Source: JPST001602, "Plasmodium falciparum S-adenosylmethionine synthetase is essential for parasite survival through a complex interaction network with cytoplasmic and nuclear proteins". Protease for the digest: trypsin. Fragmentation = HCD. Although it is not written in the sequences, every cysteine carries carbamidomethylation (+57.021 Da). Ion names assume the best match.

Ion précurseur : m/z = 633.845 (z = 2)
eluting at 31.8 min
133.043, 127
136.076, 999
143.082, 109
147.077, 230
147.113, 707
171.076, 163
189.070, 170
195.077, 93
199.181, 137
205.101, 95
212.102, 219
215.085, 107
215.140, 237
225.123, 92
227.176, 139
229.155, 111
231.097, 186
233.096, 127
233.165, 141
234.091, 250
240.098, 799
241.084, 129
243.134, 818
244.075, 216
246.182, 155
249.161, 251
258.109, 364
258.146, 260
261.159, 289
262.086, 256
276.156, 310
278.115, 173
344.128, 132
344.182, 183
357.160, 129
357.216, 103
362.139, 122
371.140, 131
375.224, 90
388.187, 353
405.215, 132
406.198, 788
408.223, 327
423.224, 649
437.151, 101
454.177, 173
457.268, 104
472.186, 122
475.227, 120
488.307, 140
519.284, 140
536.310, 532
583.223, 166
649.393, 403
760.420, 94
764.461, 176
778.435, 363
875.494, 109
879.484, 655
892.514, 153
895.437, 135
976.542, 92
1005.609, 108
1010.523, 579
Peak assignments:
147.113	y1
246.182	y2
375.224	y3
488.307	y4
764.461	y6
892.514	y7
1005.609	y8
262.086	b2
229.155	y2-NH3
357.216	y3-H2O
875.494	y7-NH3
244.075	b2-H2O
357.160	b3-H2O
133.043	a1
234.091	a2
405.215	internal-IQY
519.284	internal-YIIE
136.076	imm Y
Best hit: CTIQYIIEVK
Conf.: 99%
Modifications: only the fixed ones | Calculated mass: 1265.6690 Da | Bonds covered: 7 of 9 | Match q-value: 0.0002 | Observed mass: 1265.675 Da | Residues the ladder does not order: C1-T2, Y5-I6
Probably mixed in: EQMTEILFEK, charge 2, m/z 634.32; its peaks: b2 258.109, y2 276.156, y3 423.224, y4 536.310, y5 649.393, y6 778.435, y7 879.484, y8 1010.523